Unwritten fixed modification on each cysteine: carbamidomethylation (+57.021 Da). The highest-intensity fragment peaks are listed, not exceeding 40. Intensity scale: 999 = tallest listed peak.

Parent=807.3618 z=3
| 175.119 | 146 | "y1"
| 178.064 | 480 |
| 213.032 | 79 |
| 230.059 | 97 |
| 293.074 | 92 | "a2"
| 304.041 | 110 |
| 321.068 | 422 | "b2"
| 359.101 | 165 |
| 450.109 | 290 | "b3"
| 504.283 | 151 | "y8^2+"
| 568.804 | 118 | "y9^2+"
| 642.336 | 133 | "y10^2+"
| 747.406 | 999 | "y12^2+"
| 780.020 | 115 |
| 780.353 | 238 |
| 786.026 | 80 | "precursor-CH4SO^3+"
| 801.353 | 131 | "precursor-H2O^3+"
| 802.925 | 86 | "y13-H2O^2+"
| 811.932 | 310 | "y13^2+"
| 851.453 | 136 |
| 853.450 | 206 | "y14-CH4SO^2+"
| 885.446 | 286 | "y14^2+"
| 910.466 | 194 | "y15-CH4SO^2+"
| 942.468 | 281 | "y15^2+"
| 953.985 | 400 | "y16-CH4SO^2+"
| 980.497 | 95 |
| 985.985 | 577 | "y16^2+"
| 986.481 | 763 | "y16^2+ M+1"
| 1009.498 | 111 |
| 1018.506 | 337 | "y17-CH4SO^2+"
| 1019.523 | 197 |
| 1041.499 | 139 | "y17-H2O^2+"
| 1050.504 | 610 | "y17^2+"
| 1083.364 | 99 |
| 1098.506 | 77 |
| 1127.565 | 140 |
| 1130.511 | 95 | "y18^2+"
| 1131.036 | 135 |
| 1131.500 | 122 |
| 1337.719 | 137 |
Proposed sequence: CCESNM(ox)EPLFEGYIETLRR, near certain, 99%
Elemental formula: C101H158N28O35S3
Monoisotopic mass: 2419.0607 Da
Matched intensity: 73%
Cleavages seen: 11 of 18
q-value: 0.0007
Observed mass: 2419.064 Da

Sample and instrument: Sample details: strain: C57BL/6J; material: feces; treatment: 20% casein protein diet. Enzymatic digestion was performed using trypsin. Recorded with HCD fragmentation (instrument: Q Exactive HF).